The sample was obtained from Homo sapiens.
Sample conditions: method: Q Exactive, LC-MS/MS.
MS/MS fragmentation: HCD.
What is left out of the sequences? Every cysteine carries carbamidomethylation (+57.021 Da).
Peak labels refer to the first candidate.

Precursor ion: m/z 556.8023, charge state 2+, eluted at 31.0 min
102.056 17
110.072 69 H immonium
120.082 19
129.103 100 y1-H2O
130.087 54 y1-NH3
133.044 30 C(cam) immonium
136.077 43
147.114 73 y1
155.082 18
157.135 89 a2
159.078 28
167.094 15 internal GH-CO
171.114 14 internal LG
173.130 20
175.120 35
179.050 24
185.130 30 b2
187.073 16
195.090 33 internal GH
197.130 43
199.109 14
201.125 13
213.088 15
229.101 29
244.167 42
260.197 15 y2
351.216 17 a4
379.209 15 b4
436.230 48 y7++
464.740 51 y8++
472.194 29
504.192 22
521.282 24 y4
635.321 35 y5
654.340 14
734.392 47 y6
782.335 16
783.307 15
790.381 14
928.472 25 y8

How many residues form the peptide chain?
It contains 10 residues.

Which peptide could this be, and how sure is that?
#1 ALGHVNCTIK, probability 99%